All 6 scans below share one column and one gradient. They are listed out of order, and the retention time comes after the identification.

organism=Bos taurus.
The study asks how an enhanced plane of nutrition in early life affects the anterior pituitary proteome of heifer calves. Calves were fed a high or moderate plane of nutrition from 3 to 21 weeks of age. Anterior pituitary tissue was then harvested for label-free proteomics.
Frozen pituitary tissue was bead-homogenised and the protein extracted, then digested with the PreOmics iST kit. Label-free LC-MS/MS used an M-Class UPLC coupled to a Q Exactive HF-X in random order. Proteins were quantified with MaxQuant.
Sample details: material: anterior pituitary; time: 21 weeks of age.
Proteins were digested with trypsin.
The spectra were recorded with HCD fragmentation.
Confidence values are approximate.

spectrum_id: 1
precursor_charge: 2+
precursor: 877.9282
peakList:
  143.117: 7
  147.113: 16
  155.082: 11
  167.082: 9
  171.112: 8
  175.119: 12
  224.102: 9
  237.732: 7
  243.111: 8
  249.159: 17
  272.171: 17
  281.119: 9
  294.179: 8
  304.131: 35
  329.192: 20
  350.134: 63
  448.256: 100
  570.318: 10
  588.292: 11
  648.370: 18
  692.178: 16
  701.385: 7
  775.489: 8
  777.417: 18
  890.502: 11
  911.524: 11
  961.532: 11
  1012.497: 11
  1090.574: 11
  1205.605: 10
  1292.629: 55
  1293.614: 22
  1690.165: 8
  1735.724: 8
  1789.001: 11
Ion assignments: y1+ +K (147.113) | y2+ +F (294.179) | y4+ +PG (448.256) | y6+ +SL (648.370) | y7+ +E (777.417) | y8+ +L (890.502) | y9+ +A (961.532) | y10+ +E (1090.574) | y11+ +D (1205.605) | y12+ +S (1292.629) | b3+ +ADY (350.134) | int(PG) (155.082)
Putative IDs: {"ADYISDEALESLPGFK": 0.99}
RT: 83.4 min

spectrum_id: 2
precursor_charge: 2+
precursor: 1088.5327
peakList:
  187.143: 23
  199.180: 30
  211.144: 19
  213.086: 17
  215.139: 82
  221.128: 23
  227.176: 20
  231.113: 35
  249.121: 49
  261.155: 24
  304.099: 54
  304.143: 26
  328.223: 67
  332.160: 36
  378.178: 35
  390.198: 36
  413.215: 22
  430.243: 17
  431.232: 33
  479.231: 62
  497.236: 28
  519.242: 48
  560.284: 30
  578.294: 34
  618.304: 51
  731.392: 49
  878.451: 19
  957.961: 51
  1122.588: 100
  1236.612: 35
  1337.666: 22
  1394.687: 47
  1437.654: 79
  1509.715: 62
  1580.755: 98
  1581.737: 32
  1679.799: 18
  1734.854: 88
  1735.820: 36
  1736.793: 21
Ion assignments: y3+ +GGK (261.155) | y4+ +E (390.198) | y5+ +E (519.242) | y6+ +V (618.304) | y7+ +I (731.392) | y8+ +F (878.451) | y10+ +PF (1122.588) | y11+ +N (1236.612) | y12+ +T (1337.666) | y13+ +G (1394.687) | y14+ +D (1509.715) | y15+ +A (1580.755) | y16+ +V (1679.799) | b2+ +FT (249.121) | b4+ +FT (497.236) | b2-H2O+ (231.113) | b3-H2O+ (378.178) | b4-H2O+ (479.231) | b5-H2O+ (578.294) | a2+ (221.128)
Putative IDs: {"FTFTVADGTNPFFIVEEGGK": 0.99}
RT: 98.5 min

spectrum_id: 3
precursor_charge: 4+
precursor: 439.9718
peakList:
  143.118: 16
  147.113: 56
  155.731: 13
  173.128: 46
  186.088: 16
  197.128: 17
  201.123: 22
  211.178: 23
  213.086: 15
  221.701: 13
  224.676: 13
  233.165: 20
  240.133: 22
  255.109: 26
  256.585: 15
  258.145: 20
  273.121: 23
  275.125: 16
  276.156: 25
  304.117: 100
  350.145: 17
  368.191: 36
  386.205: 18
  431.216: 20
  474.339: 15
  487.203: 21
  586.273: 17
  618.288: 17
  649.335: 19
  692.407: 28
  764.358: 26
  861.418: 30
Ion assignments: y1+ +K (147.113) | y2+ +E (276.156) | y5+ +HHV (649.335) | y6+ +D (764.358) | y7+ +P (861.418) | y7++ (431.216) | b2+ +QG (186.088) | b3+ +S (273.121) | b4+ +L (386.205) | y2-H2O+ (258.145) | b3-H2O+ (255.109) | b4-H2O+ (368.191) | b6-H2O+ (618.288) | int(SL-CO) (173.128) | int(SL) (201.123) | int(PD) (213.086) | int(HH) (275.125) | int(PDH) (350.145) | int(PDHH) (487.203) | int(PDHHV) (586.273)
Putative IDs: {"QGSLYSLFPDHHVEK": 0.99}
RT: 51.4 min

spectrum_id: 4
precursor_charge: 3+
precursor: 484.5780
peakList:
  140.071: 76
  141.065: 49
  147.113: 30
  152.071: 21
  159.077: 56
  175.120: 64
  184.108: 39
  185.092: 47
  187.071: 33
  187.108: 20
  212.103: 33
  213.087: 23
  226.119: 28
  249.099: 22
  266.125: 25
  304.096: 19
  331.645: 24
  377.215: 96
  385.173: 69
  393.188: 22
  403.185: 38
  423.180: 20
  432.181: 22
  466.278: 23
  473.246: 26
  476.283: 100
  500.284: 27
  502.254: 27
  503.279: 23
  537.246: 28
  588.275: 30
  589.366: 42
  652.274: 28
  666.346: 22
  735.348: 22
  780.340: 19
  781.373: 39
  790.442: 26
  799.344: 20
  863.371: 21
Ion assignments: y1+ +R (175.120) | y3+ +TT (377.215) | y4+ +V (476.283) | y5+ +L (589.366) | y7+ +SN (790.442) | b2+ +HQ (266.125) | b3+ +H (403.185) | b4+ +V (502.254) | b5++ +C(cam) (331.645) | b7++ +SN (432.181) | b2-NH3+ (249.099) | b3-H2O+ (385.173) | b7-H2O++ (423.180)
Putative IDs: {"HQHVC(cam)SNLVTTR": 0.99}
RT: 14.8 min

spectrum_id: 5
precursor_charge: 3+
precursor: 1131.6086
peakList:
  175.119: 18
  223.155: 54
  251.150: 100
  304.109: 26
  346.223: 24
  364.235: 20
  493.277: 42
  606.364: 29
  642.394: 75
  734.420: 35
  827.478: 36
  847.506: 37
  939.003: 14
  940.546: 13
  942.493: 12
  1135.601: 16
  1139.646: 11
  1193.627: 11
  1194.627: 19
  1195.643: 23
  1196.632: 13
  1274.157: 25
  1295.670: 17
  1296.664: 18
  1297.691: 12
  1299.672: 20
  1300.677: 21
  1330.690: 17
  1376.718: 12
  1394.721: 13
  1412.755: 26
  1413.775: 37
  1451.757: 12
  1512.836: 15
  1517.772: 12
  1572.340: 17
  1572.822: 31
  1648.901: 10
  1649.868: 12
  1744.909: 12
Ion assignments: y1+ +R (175.119) | y6+ (642.394) | y8+ +GQ (827.478) | y9+ +L (940.546) | y11+ +QA (1139.646) | y12+ +C(cam) (1299.672) | y13+ +L (1412.755) | y15+ +HV (1648.901) | b2+ +HL (251.150) | b3+ +L (364.235) | b4+ +E (493.277) | b5+ +L (606.364) | b6+ +Q (734.420) | b7+ +L (847.506) | b10+ +SSN (1135.601) | b14+ (1517.772) | b17+ +AGV (1744.909) | b3-H2O+ (346.223) | a2+ (223.155) | y12+ M+1 (1300.677)
Putative IDs: {"HLLELQLSSNPLGDAGVHVLC(cam)QALGQPGTVLR": 0.99}
RT: 97.7 min

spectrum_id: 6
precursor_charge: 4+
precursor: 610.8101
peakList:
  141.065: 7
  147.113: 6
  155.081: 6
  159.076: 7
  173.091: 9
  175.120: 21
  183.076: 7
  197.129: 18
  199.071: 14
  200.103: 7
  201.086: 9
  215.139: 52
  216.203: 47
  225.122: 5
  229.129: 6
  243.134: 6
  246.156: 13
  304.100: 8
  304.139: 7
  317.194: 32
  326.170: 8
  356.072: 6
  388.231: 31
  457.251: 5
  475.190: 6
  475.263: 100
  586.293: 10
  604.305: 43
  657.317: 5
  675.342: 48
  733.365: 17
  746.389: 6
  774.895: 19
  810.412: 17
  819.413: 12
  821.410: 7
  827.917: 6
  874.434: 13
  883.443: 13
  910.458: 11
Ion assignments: y1+ +R (175.120) | y2+ +A (246.156) | y3+ +A (317.194) | y4+ +A (388.231) | y5+ +S (475.263) | y6+ +E (604.305) | y7+ +A (675.342) | y9+ +AQ (874.434) | y16++ (821.410) | y21+++ (733.365) | b2+ +EL (243.134) | b15++ (819.413) | b16++ +Q (883.443) | y2-NH3+ (229.129) | y5-H2O+ (457.251) | y6-H2O+ (586.293) | b2-H2O+ (225.122) | b3-H2O+ (326.170) | b8-H2O+ (910.458) | b14-H2O++ (774.895) | b15-H2O++ (810.412) | a2+ (215.139) | int(TG-H2O) (141.065) | int(GP) (155.081) | int(TG) (159.076) | int(EA-CO) (173.091) | int(EA-H2O) (183.076) | int(QA) (200.103) | int(EA) (201.086)
Putative IDs: {"ELTGERLEQARGPEAQAESAAAR": 0.99}
RT: 28.7 min